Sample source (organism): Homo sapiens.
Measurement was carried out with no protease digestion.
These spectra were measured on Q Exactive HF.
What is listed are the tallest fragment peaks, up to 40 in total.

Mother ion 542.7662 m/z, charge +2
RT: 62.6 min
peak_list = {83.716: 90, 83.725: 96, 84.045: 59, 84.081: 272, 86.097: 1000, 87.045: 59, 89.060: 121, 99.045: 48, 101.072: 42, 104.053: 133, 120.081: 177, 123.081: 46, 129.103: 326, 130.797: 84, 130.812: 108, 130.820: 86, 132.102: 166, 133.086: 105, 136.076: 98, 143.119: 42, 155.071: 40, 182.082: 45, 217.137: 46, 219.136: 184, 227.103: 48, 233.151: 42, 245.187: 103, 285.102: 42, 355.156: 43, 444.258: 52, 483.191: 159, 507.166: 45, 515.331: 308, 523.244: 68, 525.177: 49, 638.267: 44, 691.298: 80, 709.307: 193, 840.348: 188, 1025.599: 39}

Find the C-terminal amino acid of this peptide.
L/I (leucine or isoleucine).

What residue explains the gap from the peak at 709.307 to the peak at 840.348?
A difference of 131.041 is observed; it matches methionine (M), residue mass 131.040.

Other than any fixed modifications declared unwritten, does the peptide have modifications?
The answer is no.

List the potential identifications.
FHEHSAMLL 0.99

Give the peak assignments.
84.05 -> Imm-E-H2O, 86.10 -> Imm-L/I, 104.05 -> Imm-M, 120.08 -> Imm-F, 132.10 -> y1, 245.19 -> y2, 355.16 -> b6++, 638.27 -> b5, 691.30 -> b6-H2O, 709.31 -> b6, 840.35 -> b7

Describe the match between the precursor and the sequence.
Error +0.6 ppm vs. calculated m/z 542.7659.

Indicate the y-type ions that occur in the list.
y1 and y2.